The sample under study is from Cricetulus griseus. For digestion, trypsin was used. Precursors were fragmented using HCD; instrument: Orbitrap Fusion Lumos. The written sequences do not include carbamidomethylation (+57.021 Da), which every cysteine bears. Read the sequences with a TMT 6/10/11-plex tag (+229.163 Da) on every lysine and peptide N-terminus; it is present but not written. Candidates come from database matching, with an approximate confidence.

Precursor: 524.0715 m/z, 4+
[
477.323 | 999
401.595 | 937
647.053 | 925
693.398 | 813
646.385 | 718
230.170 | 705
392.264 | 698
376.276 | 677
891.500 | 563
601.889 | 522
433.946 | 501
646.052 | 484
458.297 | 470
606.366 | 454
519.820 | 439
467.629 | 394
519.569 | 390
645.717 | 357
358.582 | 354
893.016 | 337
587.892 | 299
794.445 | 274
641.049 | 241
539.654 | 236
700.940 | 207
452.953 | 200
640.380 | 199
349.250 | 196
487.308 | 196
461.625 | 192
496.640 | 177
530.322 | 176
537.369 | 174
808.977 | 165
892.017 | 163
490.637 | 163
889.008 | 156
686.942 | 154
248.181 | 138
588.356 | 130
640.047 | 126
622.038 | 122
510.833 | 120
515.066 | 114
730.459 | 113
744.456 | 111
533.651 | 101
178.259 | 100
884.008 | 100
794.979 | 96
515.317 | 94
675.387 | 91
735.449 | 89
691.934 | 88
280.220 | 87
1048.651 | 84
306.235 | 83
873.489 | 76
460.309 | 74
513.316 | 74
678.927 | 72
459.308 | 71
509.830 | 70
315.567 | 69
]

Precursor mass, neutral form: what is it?
2092.257 Da, calculated as (m/z − 1.00728) × 4.

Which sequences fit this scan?
KKEEPTSETK
Certainty: 99%

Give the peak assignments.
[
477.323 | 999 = y2
401.595 | 937 = b4^3+
647.053 | 925 = unknown
693.398 | 813 = y4
646.385 | 718 = unknown
230.170 | 705 = tag ion
392.264 | 698 = unknown
376.276 | 677 = y1
891.500 | 563 = y6
601.889 | 522 = b4^2+
433.946 | 501 = b5^3+
646.052 | 484 = unknown
458.297 | 470 = unknown
606.366 | 454 = y3
519.820 | 439 = p-NH3^4+
467.629 | 394 = b6^3+
519.569 | 390 = p-H2O^4+
645.717 | 357 = unknown
358.582 | 354 = b3^3+
893.016 | 337 = unknown
587.892 | 299 = unknown
794.445 | 274 = y5
641.049 | 241 = unknown
539.654 | 236 = b8^3+
700.940 | 207 = b6^2+
452.953 | 200 = unknown
640.380 | 199 = unknown
349.250 | 196 = unknown
487.308 | 196 = KE internal
461.625 | 192 = unknown
496.640 | 177 = b7^3+
530.322 | 176 = unknown
537.369 | 174 = b3^2+
808.977 | 165 = b8^2+
892.017 | 163 = unknown
490.637 | 163 = unknown
889.008 | 156 = unknown
686.942 | 154 = unknown
248.181 | 138 = unknown
588.356 | 130 = y3-H2O
640.047 | 126 = unknown
622.038 | 122 = unknown
510.833 | 120 = unknown
515.066 | 114 = unknown
730.459 | 113 = unknown
744.456 | 111 = b7^2+
533.651 | 101 = unknown
178.259 | 100 = unknown
884.008 | 100 = unknown
794.979 | 96 = unknown
515.317 | 94 = unknown
675.387 | 91 = y4-H2O
735.449 | 89 = b7-H2O^2+
691.934 | 88 = b6-H2O^2+
280.220 | 87 = unknown
1048.651 | 84 = unknown
306.235 | 83 = unknown
873.489 | 76 = y6-H2O
460.309 | 74 = unknown
513.316 | 74 = unknown
678.927 | 72 = unknown
459.308 | 71 = y2-H2O
509.830 | 70 = unknown
315.567 | 69 = b2^3+
]

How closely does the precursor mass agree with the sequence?
The calculated value is m/z 524.0711, and the resulting error is +0.9 ppm.

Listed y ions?
y1, y2, y3, y4, y5 and y6.

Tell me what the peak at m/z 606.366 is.
The signal at m/z 606.366 is annotated y3: the last 3 residues (ETK), charge 1+.

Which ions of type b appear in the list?
b2, b3, b4, b5, b6, b7 and b8.